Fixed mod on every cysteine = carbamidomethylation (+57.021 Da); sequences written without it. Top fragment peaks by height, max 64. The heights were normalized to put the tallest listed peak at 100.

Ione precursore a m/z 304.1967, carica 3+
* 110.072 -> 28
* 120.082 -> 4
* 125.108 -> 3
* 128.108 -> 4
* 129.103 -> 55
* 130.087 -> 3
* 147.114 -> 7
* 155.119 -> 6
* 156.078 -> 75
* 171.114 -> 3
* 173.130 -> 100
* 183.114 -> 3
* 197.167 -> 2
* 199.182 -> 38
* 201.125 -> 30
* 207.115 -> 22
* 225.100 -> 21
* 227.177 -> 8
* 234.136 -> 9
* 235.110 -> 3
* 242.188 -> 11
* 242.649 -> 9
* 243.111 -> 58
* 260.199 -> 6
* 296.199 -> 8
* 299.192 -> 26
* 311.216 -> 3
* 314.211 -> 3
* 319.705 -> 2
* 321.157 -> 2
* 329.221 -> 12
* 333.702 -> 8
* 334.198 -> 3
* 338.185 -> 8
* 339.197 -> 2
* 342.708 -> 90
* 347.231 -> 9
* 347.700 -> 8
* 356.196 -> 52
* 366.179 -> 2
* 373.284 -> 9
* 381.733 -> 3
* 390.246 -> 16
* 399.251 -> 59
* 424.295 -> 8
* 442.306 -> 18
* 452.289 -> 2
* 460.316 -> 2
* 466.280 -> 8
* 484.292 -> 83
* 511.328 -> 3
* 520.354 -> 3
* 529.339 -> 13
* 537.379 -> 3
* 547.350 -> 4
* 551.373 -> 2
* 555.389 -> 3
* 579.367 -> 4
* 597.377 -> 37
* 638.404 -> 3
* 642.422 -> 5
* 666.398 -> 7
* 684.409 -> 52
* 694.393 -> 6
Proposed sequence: LLSLKLSH (firm, 99%)
Chemical formula: C42H75N11O11; Monoisotopic mass: 909.5648 Da; Error: +3.9 ppm; Share of listed intensity explained: 81%; Cleavages seen: 7 of 7; Precursor neutral mass: 909.568 Da; Order not shown by the fragments: none
Interpreted peaks:
| m/z | ion |
|---|---|
| 110.072 | imm(H) |
| 156.078 | y1 |
| 173.130 | internal LS-CO |
| 183.114 | internal LS-H2O |
| 199.182 | a2 |
| 201.125 | internal LS |
| 225.100 | y2-H2O |
| 227.177 | b2 |
| 234.136 | y4-NH3²⁺ |
| 242.188 | internal LK |
| 242.649 | y4²⁺ |
| 243.111 | y2 |
| 296.199 | b3-H2O |
| 299.192 | y5²⁺ |
| 314.211 | b3 |
| 329.221 | internal SLK |
| 333.702 | y6-H2O²⁺ |
| 334.198 | y6-NH3²⁺ |
| 338.185 | y3-H2O |
| 342.708 | y6²⁺ |
| 356.196 | y3 |
| 390.246 | y7-H2O²⁺ |
| 399.251 | y7²⁺ |
| 442.306 | internal LSLK |
| 466.280 | y4-H2O |
| 484.292 | y4 |
| 537.379 | b5-H2O |
| 555.389 | b5 |
| 579.367 | y5-H2O |
| 597.377 | y5 |
| 666.398 | y6-H2O |
| 684.409 | y6 |

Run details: The sample is from Homo sapiens. These are HCD spectra.